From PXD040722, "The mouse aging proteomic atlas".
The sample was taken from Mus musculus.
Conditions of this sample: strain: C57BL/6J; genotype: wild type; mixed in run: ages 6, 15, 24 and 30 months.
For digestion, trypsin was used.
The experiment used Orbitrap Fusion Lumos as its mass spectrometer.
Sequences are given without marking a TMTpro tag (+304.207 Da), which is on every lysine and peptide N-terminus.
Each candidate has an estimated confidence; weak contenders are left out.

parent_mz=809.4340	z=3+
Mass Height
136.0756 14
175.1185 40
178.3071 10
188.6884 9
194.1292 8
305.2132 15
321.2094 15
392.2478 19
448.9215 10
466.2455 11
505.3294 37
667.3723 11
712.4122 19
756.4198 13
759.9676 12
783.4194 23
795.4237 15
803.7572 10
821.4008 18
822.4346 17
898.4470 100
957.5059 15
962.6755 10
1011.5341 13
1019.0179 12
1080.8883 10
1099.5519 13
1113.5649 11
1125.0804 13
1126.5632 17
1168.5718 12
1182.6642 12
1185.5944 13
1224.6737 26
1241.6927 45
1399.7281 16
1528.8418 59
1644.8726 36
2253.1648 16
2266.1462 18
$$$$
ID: SIYDDISSPGLGSTPLTSRR (90%)
Mods: only the fixed ones
Error: +1.2 ppm
From protein: Nucleoporin NUP35 (Nup35, Q8R4R6)
Residues: 93-112
Neutral mass: 2425.280 Da
Peak annotations:
175.1185 → y1 +R
1241.6927 → y12
1528.8418 → y15 +ISS
822.4346 → y16++ +D
392.2478 → b1 +S
505.3294 → b2 +I
783.4194 → b4 +YD
898.4470 → b5 +D
1011.5341 → b6 +I
1185.5944 → b8 +SS
712.4122 → y6-NH3
957.5059 → y9-NH3
1224.6737 → y12-NH3
803.7572 → p-NH3+++
136.0756 → Imm-Y
305.2132 → cleaved tag